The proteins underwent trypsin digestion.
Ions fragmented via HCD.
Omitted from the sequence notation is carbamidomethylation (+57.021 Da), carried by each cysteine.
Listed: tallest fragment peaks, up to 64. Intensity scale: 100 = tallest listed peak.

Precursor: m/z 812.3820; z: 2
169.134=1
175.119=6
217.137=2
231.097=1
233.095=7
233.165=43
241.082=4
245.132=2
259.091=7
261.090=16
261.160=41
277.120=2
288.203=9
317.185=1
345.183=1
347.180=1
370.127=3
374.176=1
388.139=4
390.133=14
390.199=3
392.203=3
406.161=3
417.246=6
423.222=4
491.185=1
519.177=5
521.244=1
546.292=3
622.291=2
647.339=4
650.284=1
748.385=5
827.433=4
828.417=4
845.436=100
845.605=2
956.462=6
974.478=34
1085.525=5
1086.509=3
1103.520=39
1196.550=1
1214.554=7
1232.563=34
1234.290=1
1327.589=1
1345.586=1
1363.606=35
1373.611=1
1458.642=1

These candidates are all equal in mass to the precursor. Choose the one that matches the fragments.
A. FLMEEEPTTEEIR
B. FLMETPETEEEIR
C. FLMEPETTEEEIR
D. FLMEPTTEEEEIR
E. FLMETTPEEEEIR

Selected: A, FLMEEEPTTEEIR.

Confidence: 99%
Interpreted peaks:
175.119 y_1+
217.137 int. LM-CO
231.097 int. TE
233.095 int. ME-CO
233.165 a_2+
241.082 int. EE-H2O
245.132 int. LM
259.091 int. EE
261.090 int. ME
261.160 b_2+
288.203 y_2+
374.176 int. LME
390.133 int. MEE
392.203 b_3+
417.246 y_3+
423.222 y_7++
519.177 int. MEEE
521.244 b_4+
546.292 y_4+
622.291 a_5+
647.339 y_5+
650.284 b_5+
748.385 y_6+
827.433 y_7-H2O+
828.417 y_7-NH3+
845.436 y_7+
956.462 y_8-H2O+
974.478 y_8+
1103.520 y_9+
1214.554 y_10-H2O+
1232.563 y_10+
1345.586 y_11-H2O+
1363.606 y_11+